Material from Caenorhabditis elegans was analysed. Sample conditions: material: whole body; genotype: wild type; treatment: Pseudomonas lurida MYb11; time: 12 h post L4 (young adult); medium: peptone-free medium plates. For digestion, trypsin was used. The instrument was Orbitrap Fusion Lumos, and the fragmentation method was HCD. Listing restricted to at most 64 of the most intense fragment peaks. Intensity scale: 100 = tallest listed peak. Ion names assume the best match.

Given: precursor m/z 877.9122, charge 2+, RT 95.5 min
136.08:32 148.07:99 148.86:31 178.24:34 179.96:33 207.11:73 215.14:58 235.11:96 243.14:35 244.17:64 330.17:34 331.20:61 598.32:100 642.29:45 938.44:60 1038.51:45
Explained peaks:
244.17,y2
331.20,y3
938.44,y8
243.14,b2
330.17,b3
215.14,a2
136.08,immonium Y
Peptide: LESC[Carbamidomethyl]VEVTDEYVSPK
Assignment confidence: 0.90
Could also be: -
Mods: carbamidomethylation on C4
Molecular formula: C75H119N17O29S
Monoisotopic mass: 1753.8080 Da
Explained intensity: 38%
Cleavages seen: 5 of 14
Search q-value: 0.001
From protein: Probable glycerol-3-phosphate acyltransferase, mitochondrial (acl-6, Q22949)
Species: Caenorhabditis elegans
Neutral mass: 1753.810 Da
Residues whose order the peaks leave open: L1-E2, C4-V7, T8-V12, P14-K15